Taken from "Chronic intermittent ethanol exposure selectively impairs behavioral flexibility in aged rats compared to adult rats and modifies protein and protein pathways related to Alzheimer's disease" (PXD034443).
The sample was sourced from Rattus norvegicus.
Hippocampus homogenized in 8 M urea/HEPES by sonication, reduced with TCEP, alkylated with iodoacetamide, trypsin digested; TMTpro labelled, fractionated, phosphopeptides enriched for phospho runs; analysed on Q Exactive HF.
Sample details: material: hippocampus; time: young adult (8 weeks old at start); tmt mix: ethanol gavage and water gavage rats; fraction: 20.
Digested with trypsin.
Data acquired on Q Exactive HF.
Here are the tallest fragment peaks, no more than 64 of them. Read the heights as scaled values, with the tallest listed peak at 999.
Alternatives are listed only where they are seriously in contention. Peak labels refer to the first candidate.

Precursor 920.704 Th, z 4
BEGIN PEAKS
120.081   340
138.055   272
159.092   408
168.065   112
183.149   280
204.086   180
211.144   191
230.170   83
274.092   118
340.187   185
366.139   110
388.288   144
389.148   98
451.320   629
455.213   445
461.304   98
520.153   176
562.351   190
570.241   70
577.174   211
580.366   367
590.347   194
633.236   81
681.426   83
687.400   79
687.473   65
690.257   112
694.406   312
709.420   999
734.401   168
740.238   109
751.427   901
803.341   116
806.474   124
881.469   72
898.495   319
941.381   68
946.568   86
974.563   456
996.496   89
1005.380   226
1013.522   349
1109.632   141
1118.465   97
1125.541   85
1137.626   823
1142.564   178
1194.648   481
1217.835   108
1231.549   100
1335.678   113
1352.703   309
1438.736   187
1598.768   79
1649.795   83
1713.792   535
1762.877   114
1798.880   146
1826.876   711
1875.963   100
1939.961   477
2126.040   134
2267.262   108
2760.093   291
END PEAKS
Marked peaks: y1+ 451.32; y2+ 580.37; y3+ 694.41; y4+ 751.43; y5+ 898.50; y6+ 1013.52; y7+ 1142.56; y9+ 1352.70; b3+ 709.42; b4+ 806.47; b6+ 974.56; b7+ 1137.63; b8+ 1194.65; b10+ 1438.74; b11+ 1598.77; b12+ 1713.79; b13+ 1826.88; b14+ 1939.96; b15+ 2126.04; y2-H2O+ 562.35; y4-NH3+ 734.40; y5-NH3+ 881.47; y6-NH3+ 996.50; y7-NH3+ 1125.54; y9-NH3+ 1335.68; b12-CH4SO+ 1649.80; b13-CH4SO+ 1762.88; b14-CH4SO+ 1875.96; a3+ 681.43; a6+ 946.57; a7+ 1109.63; a13+ 1798.88; internal-PL-CO 183.15; internal-PL 211.14; internal-PLE 340.19; internal-C[+57.0215]DI 389.15; internal-DPLE 455.21; internal-PM[+15.9949]C[+57.0215]D 520.15; internal-PM[+15.9949]C[+57.0215]DI 633.24; immonium F 120.08; immonium W 159.09
ID: FK[+304.2071]EPPAYGPM[+15.9949]C[+57.0215]DILWSDPLEDFGNEK[+304.2071] - leaning or FK[+304.2071]EPPAYGP[+15.9949]MC[+57.0215]DILWSDPLEDFGNEK[+304.2071] - doubtful
Too few site-determining ions to place the modification firmly.
Protein match: Protein phosphatase 3 catalytic subunit alpha (Ppp3ca, P63329)
Location: 218-243